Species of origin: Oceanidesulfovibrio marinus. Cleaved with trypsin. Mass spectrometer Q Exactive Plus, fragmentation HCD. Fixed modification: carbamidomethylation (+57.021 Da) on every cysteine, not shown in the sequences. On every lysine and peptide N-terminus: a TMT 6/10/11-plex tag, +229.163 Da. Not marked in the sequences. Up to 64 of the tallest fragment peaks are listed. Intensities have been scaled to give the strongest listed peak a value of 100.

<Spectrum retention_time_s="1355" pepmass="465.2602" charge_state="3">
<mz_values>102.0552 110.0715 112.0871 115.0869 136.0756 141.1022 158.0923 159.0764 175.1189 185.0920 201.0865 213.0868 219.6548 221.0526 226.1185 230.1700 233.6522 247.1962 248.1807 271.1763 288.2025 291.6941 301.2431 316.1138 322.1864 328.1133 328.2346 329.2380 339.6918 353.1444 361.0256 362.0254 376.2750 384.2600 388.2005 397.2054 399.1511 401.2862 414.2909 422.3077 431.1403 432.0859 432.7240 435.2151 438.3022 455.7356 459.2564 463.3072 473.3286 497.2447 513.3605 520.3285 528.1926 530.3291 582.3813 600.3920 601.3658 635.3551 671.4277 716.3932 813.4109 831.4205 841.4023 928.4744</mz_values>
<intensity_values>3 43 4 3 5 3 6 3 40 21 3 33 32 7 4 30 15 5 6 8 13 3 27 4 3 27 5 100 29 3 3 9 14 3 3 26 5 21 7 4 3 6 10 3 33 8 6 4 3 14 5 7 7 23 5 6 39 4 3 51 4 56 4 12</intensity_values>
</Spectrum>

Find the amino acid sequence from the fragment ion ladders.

The precursor at m/z 465.2602, charge 3+, has a neutral mass of 1392.759 Da.

Starting from water plus a proton (19.018), the y series reads from the C-terminus:
y1 175.1189: +156.1011 = R
y2 288.2025: +113.0836 = L/I
y3 401.2862: +113.0837 = L/I
y4 530.3291: +129.0429 = E
y5 601.3658: +71.0367 = A
y6 716.3932: +115.0274 = D
y7 831.4205: +115.0273 = D
y8 928.4744: +97.0539 = P
Last y -> MH+ (whole peptide): 465.29 = perhaps H + V, after taking off the terminal +229.16 (order unknown)

What the steps support is <465.29>PDDAELLR; they leave the rest open. L stands for leucine or isoleucine, which have the same mass.

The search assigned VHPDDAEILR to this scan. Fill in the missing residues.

[TMT6plex]-VH weighs 465.290, for the gap of 465.29.
The peptide's calculated mass is 1392.756 Da.

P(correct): 99%
Fragment assignments: 102.0552: immonium E; 110.0715: immonium H; 112.0871: immonium R-NH3; 158.0923: y1-NH3+; 175.1189: y1+; 185.0920: PD-CO internal; 201.0865: AE internal; 213.0868: PD internal; 230.1700: cleaved tag; 233.6522: b2++; 271.1763: y2-NH3+; 288.2025: y2+; 301.2431: a1+; 316.1138: DAE internal; 328.1133: PDD internal; 329.2380: b1+; 339.6918: b4++; 384.2600: y3-NH3+; 388.2005: b5-H2O++; 397.2054: b5++; 399.1511: PDDA internal; 401.2862: y3+; 431.1403: DDAE internal; 432.7240: b6++; 438.3022: a2+; 455.7356: y8-H2O++; 459.2564: parent-H2O+++; 497.2447: b7++; 528.1926: PDDAE internal; 530.3291: y4+; 601.3658: y5+; 716.3932: y6+; 813.4109: y7-H2O+; 831.4205: y7+; 928.4744: y8+